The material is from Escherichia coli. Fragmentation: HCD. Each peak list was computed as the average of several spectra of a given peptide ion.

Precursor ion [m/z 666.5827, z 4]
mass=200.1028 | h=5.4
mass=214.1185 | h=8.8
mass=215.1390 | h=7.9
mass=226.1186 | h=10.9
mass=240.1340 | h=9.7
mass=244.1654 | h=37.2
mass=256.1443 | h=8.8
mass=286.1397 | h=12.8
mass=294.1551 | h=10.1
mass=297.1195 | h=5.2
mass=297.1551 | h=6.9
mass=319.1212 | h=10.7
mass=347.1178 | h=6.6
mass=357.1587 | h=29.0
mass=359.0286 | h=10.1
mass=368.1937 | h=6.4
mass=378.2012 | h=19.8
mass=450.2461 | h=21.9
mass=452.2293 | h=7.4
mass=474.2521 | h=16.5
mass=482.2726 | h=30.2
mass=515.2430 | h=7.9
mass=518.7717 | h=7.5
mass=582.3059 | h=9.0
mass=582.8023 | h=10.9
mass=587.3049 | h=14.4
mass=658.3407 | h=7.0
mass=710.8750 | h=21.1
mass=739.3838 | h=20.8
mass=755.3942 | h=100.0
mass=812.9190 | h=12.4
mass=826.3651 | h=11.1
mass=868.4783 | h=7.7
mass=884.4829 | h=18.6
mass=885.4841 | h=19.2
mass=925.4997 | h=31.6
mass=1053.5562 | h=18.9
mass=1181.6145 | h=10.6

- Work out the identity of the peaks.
  200.1028: internal-AQ, 214.1185: b3, 226.1186: internal-GPA, 240.1340: internal-PAA, 294.1551: y5^2+, 297.1551: internal-GPAA, 319.1212: internal-C(cam)W-CO, 347.1178: internal-C(cam)W, 357.1587: internal-PVC(cam), 368.1937: internal-PAAQ, 378.2012: y7^2+, 450.2461: y4, 474.2521: y14^3+, 518.7717: y10-NH3^2+, 582.8023: y11-NH3^2+, 587.3049: y5, 658.3407: y6, 710.8750: y14^2+, 739.3838: y15^2+, 755.3942: y7, 812.9190: y16^2+, 826.3651: internal-PVC(cam)WPW, 868.4783: y8, 925.4997: y9, 1053.5562: y10, 1181.6145: y11

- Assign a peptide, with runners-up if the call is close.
  GGVPVC(cam)WPWFGPAAQQGLPAHGFAR - firm

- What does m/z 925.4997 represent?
  Peak m/z 925.4997 -> y9: the last 9 residues (GLPAHGFAR), charge 1+.